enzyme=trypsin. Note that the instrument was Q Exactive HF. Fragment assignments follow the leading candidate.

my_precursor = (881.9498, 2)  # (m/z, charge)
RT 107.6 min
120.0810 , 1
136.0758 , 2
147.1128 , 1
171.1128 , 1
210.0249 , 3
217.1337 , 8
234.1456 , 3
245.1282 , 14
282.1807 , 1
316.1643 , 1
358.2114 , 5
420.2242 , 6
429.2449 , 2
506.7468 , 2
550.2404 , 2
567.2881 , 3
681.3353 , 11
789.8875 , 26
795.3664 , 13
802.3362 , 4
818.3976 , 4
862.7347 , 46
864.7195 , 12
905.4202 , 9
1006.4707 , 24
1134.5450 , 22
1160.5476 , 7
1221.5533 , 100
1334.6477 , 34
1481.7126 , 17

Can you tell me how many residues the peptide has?
15 amino acid residues.

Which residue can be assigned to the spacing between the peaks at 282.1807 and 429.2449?
Subtraction gives 147.0642, which matches the residue mass of phenylalanine (F) (147.0684).

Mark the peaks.
147.11 is y1 +K | 234.15 is y2 +S | 420.22 is y3 +W | 567.29 is y4 +F | 681.34 is y5 +N | 818.40 is y6 +H | 905.42 is y7 +S | 1006.47 is y8 +T | 1134.55 is y9 +Q | 1221.55 is y10 +S | 1334.65 is y11 +L | 1481.71 is y12 +F | 789.89 is y13++ +P | 282.18 is b3 +LAP | 429.24 is b4 +F | 217.13 is int. PF-CO | 245.13 is int. PF | 316.16 is int. APF | 358.21 is int. PFL | 120.08 is imm. F

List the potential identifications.
LAPFLSQTSHNFWSK
Reliability: 99%